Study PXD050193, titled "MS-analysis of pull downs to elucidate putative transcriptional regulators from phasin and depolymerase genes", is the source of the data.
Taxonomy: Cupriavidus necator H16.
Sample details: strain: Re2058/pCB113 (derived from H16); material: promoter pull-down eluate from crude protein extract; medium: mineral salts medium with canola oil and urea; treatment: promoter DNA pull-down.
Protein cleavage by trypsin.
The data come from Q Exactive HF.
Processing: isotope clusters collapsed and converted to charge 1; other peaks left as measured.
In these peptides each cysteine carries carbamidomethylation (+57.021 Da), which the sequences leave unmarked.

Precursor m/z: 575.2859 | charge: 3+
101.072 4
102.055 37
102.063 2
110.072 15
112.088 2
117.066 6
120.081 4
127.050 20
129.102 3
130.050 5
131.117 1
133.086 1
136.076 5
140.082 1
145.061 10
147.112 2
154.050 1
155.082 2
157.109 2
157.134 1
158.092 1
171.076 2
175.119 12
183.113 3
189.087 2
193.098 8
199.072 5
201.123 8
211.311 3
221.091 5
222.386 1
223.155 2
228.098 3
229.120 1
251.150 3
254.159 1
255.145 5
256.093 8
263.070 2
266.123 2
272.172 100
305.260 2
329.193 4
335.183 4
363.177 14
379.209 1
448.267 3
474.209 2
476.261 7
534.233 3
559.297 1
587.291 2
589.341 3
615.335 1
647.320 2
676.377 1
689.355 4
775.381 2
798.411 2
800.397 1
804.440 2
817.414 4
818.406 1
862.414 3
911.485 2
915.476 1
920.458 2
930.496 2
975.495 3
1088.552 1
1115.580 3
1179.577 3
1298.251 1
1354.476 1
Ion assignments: 102.055 [imm(E)], 110.072 [imm(H)], 112.088 [imm(R-NH3)], 117.066 [a2], 127.050 [b2-H2O], 145.061 [b2], 155.082 [int PG], 157.109 [y1-H2O], 158.092 [y1-NH3], 175.119 [y1], 183.113 [int LS-H2O], 201.123 [int LS], 223.155 [int HI-CO], 251.150 [int HI], 255.145 [y2-NH3], 256.093 [b3-H2O], 263.070 [int M(ox)D], 266.123 [int GAH], 272.172 [y2], 363.177 [int PGAH], 379.209 [int GAHI], 476.261 [int PGAHI], 534.233 [y4], 647.320 [y5], 775.381 [y7], 798.411 [y8-CH4SO], 862.414 [y8], 975.495 [y9]
Proposed peptides:
- GSEPGAHILSGAIM(ox)DPR - confident
Calculated mass: 1722.8359 Da
Share of listed intensity explained: 70%
Measured neutral mass: 1722.836 Da
Stretches of unproven order: G1-S2, E3-I8, G11-A12, M14-D15